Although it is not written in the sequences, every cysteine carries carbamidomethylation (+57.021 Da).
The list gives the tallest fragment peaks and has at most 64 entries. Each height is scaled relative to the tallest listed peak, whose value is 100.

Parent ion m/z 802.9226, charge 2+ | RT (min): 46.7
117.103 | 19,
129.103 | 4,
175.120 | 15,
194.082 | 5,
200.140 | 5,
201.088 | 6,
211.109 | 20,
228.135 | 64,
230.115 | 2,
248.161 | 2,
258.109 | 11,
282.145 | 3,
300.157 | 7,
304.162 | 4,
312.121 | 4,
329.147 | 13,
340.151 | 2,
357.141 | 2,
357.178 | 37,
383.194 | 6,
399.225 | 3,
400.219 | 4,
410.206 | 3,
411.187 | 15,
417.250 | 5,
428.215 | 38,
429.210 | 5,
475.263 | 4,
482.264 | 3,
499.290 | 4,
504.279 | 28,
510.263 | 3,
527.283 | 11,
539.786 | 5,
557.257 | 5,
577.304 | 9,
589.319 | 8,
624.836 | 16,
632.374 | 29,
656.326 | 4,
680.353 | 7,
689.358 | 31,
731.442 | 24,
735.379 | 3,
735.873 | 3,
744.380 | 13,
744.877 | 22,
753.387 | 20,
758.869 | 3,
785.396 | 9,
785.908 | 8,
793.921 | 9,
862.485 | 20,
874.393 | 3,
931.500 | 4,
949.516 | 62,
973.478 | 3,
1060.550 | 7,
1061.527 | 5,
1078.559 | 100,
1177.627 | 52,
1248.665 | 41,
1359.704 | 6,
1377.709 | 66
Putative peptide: VQEAVESMVKSLER
Certainty: 0.99
Modifications: none; Chemical formula: C67H117N19O24S; Calculated monoisotopic mass: 1603.8240 Da; Intensity explained: 90%; Bond coverage: 13 of 13; Taxon: Homo sapiens; Stretches of unproven order: none
Assignments:
117.103 | 19 [unassigned],
129.103 | 4 [unassigned],
175.120 | 15 [y(1)],
194.082 | 5 [unassigned],
200.140 | 5 [a(2)],
201.088 | 6 [internal EA],
211.109 | 20 [b(2)-NH3],
228.135 | 64 [b(2)],
230.115 | 2 [internal QE-CO],
248.161 | 2 [unassigned],
258.109 | 11 [internal QE],
282.145 | 3 [internal EAV-H2O],
300.157 | 7 [internal EAV],
304.162 | 4 [y(2)],
312.121 | 4 [unassigned],
329.147 | 13 [internal QEA],
340.151 | 2 [b(3)-NH3],
357.141 | 2 [unassigned],
357.178 | 37 [b(3)],
383.194 | 6 [unassigned],
399.225 | 3 [unassigned],
400.219 | 4 [y(3)-NH3],
410.206 | 3 [b(4)-H2O],
411.187 | 15 [b(4)-NH3],
417.250 | 5 [y(3)],
428.215 | 38 [b(4)],
429.210 | 5 [unassigned],
475.263 | 4 [y(8)++],
482.264 | 3 [unassigned],
499.290 | 4 [a(5)],
504.279 | 28 [y(4)],
510.263 | 3 [b(5)-NH3],
527.283 | 11 [b(5)],
539.786 | 5 [y(9)++],
557.257 | 5 [unassigned],
577.304 | 9 [unassigned],
589.319 | 8 [y(10)++],
624.836 | 16 [y(11)++],
632.374 | 29 [y(5)],
656.326 | 4 [b(6)],
680.353 | 7 [y(12)-H2O++],
689.358 | 31 [y(12)++],
731.442 | 24 [y(6)],
735.379 | 3 [unassigned],
735.873 | 3 [unassigned],
744.380 | 13 [y(13)-H2O++],
744.877 | 22 [y(13)-NH3++],
753.387 | 20 [y(13)++],
758.869 | 3 [unassigned],
785.396 | 9 [unassigned],
785.908 | 8 [unassigned],
793.921 | 9 [parent-H2O++],
862.485 | 20 [y(7)],
874.393 | 3 [b(8)],
931.500 | 4 [y(8)-H2O],
949.516 | 62 [y(8)],
973.478 | 3 [b(9)],
1060.550 | 7 [y(9)-H2O],
1061.527 | 5 [y(9)-NH3],
1078.559 | 100 [y(9)],
1177.627 | 52 [y(10)],
1248.665 | 41 [y(11)],
1359.704 | 6 [y(12)-H2O],
1377.709 | 66 [y(12)]

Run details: Species of origin: Homo sapiens. Cleavage enzyme: trypsin. How were the ions fragmented? By HCD.